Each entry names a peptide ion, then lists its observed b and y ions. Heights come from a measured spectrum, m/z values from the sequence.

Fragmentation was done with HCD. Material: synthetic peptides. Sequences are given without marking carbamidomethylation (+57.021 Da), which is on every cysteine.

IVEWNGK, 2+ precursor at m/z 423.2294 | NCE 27
* pk 147.113 1.64 y1
* pk 204.134 6.23 y2
* pk 213.160 22.69 b2
* pk 318.177 16.04 y3
* pk 342.202 1.21 b3
* pk 366.687 2.50 y6²⁺
* pk 504.257 20.28 y4
* pk 633.299 100.00 y5
* pk 732.367 52.34 y6

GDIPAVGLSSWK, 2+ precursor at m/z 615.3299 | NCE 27
* pk 147.113 1.37 y1
* pk 173.056 1.35 b2
* pk 286.140 5.29 b3
* pk 333.192 0.93 y2
* pk 383.193 1.47 b4
* pk 388.719 0.22 y7²⁺
* pk 420.224 1.47 y3
* pk 454.230 1.38 b5
* pk 472.764 100.00 y9²⁺
* pk 507.256 3.67 y4
* pk 529.306 5.04 y10²⁺
* pk 553.298 1.49 b6
* pk 610.320 0.55 b7
* pk 620.340 1.49 y5
* pk 677.362 17.32 y6
* pk 723.404 0.35 b8
* pk 776.430 12.90 y7
* pk 810.436 0.27 b9
* pk 847.467 9.81 y8
* pk 944.520 49.37 y9
* pk 1057.604 0.47 y10

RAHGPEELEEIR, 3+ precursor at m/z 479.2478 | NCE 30
* pk 175.119 21.55 y1
* pk 183.106 21.59 b3²⁺
* pk 211.617 25.56 b4²⁺
* pk 228.146 7.34 b2
* pk 260.143 15.71 b5²⁺
* pk 288.203 48.66 y2
* pk 324.664 68.46 b6²⁺
* pk 330.190 2.76 y5²⁺
* pk 365.204 53.22 b3
* pk 389.186 100.00 b7²⁺
* pk 417.246 32.69 y3
* pk 422.226 89.11 b4
* pk 445.728 21.94 b8²⁺
* pk 507.759 18.05 y8²⁺
* pk 510.249 13.02 b9²⁺
* pk 546.288 88.23 y4
* pk 574.770 8.42 b10²⁺
* pk 604.799 6.87 y10²⁺
* pk 648.321 15.56 b6
* pk 659.372 70.95 y5
* pk 777.364 38.35 b7
* pk 788.415 58.45 y6
* pk 890.448 3.59 b8
* pk 917.457 34.33 y7
* pk 1014.510 8.51 y8
* pk 1071.532 6.41 y9

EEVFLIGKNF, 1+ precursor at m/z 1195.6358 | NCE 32
* pk 259.092 45.24 b2
* pk 280.129 26.98 y2
* pk 358.161 100.00 b3
* pk 408.224 35.01 y3
* pk 465.246 63.67 y4
* pk 505.229 84.18 b4
* pk 578.330 44.41 y5
* pk 618.313 87.30 b5
* pk 691.414 18.51 y6
* pk 731.397 14.92 b6
* pk 788.419 6.67 b7
* pk 838.482 7.64 y7
* pk 937.551 5.87 y8
* pk 1030.557 20.23 b9

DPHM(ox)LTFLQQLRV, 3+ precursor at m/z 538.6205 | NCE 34
* pk 118.086 7.28 y1
* pk 213.087 1.44 b2
* pk 249.094 0.95 b4²⁺
* pk 258.169 1.93 y4²⁺
* pk 274.187 16.33 y2
* pk 305.636 0.86 b5²⁺
* pk 322.198 4.42 y5²⁺
* pk 350.146 3.63 b3
* pk 356.160 13.28 b6²⁺
* pk 378.740 5.12 y6²⁺
* pk 387.271 31.52 y3
* pk 429.694 9.11 b7²⁺
* pk 452.274 0.70 y7²⁺
* pk 486.236 5.16 b8²⁺
* pk 497.181 6.81 b4
* pk 515.330 77.25 y4
* pk 550.266 0.51 b9²⁺
* pk 559.340 1.82 y9²⁺
* pk 610.265 8.37 b5
* pk 643.389 100.00 y5
* pk 711.313 12.40 b6
* pk 756.473 24.08 y6
* pk 858.381 18.80 b7
* pk 903.541 9.25 y7
* pk 971.466 4.37 b8
* pk 1004.589 0.68 y8
* pk 1099.524 0.74 b9